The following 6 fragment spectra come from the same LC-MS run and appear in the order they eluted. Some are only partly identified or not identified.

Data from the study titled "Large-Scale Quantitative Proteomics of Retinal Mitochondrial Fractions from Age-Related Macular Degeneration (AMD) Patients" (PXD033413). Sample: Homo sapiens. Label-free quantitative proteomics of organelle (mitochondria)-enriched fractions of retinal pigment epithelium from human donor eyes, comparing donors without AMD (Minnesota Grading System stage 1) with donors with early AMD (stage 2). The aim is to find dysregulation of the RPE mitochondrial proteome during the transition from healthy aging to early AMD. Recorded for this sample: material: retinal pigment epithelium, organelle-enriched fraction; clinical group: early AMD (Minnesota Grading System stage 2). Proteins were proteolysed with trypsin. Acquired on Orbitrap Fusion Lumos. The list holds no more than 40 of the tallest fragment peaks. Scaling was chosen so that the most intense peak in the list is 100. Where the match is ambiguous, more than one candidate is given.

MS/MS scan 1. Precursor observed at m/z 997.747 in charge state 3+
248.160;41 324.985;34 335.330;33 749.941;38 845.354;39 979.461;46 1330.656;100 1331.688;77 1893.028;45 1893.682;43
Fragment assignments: y2 +TK 248.160, y12 1330.656
Sequence: C(cam)SGFHSC(cam)FTC(cam)AC(cam)GQPAYAHDTVVETK selected as M+1 (60%)

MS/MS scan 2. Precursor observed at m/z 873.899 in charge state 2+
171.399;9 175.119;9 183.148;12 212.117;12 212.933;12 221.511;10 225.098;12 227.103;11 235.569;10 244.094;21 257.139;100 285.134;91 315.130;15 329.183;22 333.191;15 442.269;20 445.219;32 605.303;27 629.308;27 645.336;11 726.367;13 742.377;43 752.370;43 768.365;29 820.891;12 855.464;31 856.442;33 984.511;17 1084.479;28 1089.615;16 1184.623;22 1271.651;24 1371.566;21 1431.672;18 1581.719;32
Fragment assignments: y1 +R 175.119, y5 645.336, y6 +P 742.377, y7 +L 855.464, y8 +E 984.511, y10 +SL 1184.623, y11 +S 1271.651, y12 +C(cam) 1431.672, b2 +NE 244.094, b3 +A 315.130, b10-NH3 1084.479
Sequence: NEAC(cam)SSLELPNNEIR selected as M+1 (60%); alternatively N(deam)EAC(cam)SSLELPNNEIR (30%)
Either deamidation, or the instrument picked a heavier isotope.

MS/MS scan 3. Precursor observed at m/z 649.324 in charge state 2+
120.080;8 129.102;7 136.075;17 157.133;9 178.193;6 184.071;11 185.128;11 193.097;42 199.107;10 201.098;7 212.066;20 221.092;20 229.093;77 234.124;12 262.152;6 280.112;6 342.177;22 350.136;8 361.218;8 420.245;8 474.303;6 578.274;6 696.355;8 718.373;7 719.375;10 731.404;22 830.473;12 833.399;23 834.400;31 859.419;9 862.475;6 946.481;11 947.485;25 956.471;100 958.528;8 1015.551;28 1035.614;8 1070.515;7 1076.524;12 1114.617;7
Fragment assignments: none made
Sequence: no peptide assigned

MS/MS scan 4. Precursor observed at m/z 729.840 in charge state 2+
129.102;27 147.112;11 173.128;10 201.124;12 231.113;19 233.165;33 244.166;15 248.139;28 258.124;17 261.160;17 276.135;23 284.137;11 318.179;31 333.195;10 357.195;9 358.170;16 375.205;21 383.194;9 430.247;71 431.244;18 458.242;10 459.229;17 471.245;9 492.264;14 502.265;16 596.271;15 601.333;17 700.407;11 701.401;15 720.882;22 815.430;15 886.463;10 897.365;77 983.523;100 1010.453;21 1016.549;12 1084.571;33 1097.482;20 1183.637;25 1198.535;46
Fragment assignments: y2 +E(me)R 318.179, y4 +YD 596.271, y7 +GED 897.365, y8 +I 1010.453, y9 +S 1097.482, y10 +T 1198.535, b2 +IF 261.160, b6-H2O 601.333, a2 233.165
Sequence: IFTSIGEDYDE(me)R (65%); alternatively IFTSIGEDYDER(me) (20%)
The peaks do not settle the modification site.

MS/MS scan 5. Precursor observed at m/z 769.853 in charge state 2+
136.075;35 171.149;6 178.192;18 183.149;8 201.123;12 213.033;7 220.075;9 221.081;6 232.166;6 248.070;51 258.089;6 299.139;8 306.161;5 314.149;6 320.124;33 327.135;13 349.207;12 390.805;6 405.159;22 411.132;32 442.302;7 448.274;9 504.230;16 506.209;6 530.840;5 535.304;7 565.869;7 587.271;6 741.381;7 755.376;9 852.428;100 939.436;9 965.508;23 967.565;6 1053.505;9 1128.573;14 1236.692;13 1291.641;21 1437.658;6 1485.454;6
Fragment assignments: y6 755.376, y7 +P 852.428, y8 +L 965.508, y9 +Y 1128.573, y10 +Y 1291.641, b2 +SC(cam) 248.070, b3 +Y 411.132, a2 220.075, int. VT 201.123, int. YY-CO 299.139, int. YY 327.135, Imm-Y 136.075
Sequence: SC(cam)YYLPC(pam)FVTSK (35%)

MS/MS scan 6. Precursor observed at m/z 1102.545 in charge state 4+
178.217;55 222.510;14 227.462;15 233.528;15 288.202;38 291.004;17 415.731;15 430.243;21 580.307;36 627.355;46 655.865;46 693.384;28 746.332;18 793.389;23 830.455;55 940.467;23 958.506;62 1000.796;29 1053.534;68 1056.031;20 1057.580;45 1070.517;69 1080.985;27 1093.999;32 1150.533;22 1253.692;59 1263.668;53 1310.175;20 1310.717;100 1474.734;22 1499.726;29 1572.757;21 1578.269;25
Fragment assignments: none made
Sequence: no confident match